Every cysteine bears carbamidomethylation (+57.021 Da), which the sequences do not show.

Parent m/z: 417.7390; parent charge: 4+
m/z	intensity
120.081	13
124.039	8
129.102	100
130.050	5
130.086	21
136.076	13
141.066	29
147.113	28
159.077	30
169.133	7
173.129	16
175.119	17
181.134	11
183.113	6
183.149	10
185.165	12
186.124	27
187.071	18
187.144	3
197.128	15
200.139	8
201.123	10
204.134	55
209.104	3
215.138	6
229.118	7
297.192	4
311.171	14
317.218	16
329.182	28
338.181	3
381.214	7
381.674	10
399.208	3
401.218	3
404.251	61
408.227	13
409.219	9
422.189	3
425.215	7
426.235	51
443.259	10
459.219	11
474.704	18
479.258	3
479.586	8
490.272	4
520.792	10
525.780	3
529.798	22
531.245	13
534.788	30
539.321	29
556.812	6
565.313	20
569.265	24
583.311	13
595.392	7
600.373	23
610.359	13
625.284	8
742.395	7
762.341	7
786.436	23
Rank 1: KAEPLASGKGEPVSLGK, probability 0.99
Mods: none
Elemental formula: C73H126N20O24
Precursor error: +0.9 ppm
Share of listed intensity explained: 73%
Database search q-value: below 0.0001
Protein match: G protein-regulated inducer of neurite outgrowth 1 (GPRIN1, Q7Z2K8)
Protein's organism: Homo sapiens
Observed mass: 1666.927 Da
Peak assignments: 129.102 y1-H2O, 404.251 y4, 204.134 y2, 426.235 b4, 159.077 int AS, 534.788 b11++, 539.321 b5, 141.066 int AS-H2O, 147.113 y1, 329.182 b3, 186.124 y2-H2O, 786.436 y8, 600.373 y6, 529.798 y11++, 130.086 y1-NH3, 565.313 y12++, 187.071 int GE, 317.218 y3, 173.129 int SL-CO, 197.128 int PV, 311.171 b3-H2O, 408.227 b4-H2O, 583.311 b12++, 610.359 b6, 201.123 int SL, 520.792 y11-H2O++, 200.139 b2, 169.133 int PV-CO, 183.113 b2-NH3, 490.272 y15+++, 525.780 b11-H2O++

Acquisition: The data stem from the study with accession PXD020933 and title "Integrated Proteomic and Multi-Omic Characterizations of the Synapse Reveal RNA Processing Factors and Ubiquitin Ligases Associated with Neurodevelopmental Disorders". Organisms in this study: Homo sapiens and Mus musculus. Sample conditions: strain: hiPSC-derived induced neurons; material: induced neurons; time: 3 weeks; extract: postsynaptic density fraction. Proteins were cut into peptides with trypsin. The peptide ions were fragmented by HCD; the mass spectrometer was Q Exactive.